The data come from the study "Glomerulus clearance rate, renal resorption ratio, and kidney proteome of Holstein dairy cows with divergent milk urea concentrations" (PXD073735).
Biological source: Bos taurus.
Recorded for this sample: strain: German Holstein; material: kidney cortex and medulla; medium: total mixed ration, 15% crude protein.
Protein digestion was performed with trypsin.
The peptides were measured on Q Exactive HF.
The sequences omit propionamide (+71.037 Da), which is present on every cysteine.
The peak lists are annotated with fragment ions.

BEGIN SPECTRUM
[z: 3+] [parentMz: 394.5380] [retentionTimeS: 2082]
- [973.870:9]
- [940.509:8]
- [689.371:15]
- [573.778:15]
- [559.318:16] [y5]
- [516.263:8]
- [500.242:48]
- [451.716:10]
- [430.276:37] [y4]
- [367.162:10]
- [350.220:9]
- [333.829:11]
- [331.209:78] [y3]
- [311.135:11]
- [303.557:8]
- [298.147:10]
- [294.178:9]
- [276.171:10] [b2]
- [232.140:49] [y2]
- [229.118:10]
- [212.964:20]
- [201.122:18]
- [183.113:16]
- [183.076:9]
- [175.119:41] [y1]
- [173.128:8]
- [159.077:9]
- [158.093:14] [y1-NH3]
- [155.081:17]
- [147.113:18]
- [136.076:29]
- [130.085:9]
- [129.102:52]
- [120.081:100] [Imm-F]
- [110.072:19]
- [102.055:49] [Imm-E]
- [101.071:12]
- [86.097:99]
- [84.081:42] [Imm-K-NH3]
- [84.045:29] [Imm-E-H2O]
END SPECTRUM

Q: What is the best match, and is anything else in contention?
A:
- FKSMEEVVGR [98%]

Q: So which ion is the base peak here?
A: The identity of the m/z 120.081 peak is Imm-F: the immonium ion of phenylalanine.

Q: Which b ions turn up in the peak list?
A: b2.

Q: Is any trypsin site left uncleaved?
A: Missed after K2; count 1.

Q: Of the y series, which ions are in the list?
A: y1, y2, y3, y4 and y5.